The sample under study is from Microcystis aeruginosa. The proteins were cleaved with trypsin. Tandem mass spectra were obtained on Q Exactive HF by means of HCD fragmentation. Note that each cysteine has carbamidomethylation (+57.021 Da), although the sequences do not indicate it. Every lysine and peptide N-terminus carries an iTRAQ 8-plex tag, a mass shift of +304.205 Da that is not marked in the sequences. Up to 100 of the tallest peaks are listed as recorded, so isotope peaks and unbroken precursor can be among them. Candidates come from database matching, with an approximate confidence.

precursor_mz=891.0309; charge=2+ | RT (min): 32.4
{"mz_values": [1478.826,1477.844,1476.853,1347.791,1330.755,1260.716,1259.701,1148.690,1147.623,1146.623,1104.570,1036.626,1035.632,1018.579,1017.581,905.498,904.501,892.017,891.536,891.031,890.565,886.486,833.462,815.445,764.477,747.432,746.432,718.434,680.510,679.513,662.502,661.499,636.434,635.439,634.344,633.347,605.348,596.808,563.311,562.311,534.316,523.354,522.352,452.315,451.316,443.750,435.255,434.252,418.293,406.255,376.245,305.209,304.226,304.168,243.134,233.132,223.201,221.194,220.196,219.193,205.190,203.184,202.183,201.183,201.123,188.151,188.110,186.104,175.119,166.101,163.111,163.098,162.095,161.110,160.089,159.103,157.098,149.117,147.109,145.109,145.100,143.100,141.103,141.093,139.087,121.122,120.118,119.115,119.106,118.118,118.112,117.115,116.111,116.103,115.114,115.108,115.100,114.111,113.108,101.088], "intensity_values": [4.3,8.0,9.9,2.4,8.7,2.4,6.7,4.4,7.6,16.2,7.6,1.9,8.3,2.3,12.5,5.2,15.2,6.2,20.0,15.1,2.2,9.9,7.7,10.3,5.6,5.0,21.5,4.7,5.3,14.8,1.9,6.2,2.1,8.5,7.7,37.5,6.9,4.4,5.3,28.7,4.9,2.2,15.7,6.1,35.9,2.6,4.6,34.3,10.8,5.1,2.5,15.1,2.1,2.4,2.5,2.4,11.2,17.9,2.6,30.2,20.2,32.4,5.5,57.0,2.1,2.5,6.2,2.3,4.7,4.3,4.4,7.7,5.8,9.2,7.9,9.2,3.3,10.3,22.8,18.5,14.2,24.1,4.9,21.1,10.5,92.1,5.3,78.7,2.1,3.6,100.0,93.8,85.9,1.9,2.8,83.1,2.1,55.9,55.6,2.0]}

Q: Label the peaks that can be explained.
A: reporter ion = 118.112, reporter ion = 117.115, reporter ion = 121.122, reporter ion = 116.111, reporter ion = 115.108, reporter ion = 119.115, reporter ion = 114.111, reporter ion = 113.108, b3 = 633.347, y1 = 451.316, b1 = 434.252, b2 = 562.311, b4 = 746.432, prec^2 isotope = 891.536, b8 = 1146.623, y2 = 522.352, b6 = 904.501, prec^2 = 891.031, cleaved tag = 305.209, b7 = 1017.581, b5-18 = 815.445, b6-18 = 886.486, b10 = 1330.755, y3 = 635.439, y7 = 1035.632, b5 = 833.462, b8 isotope = 1147.623, a3 = 605.348, b9 = 1259.701, y1 isotope = 452.315, y4 = 764.477, reporter ion = 120.118, b2 isotope = 563.311, b6 isotope = 905.498, a1 = 406.255, b4 isotope = 747.432, a2 = 534.316, a4 = 718.434, b1 isotope = 435.255, reporter ion = 118.118, reporter ion = 115.114, b9 isotope = 1260.716, b7 isotope = 1018.579, y2 isotope = 523.354, reporter ion = 119.106, reporter ion = 116.103

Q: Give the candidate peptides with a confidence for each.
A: EQAISALELAK
Match probability: 99%

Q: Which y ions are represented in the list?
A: y1, y2, y3, y4 and y7.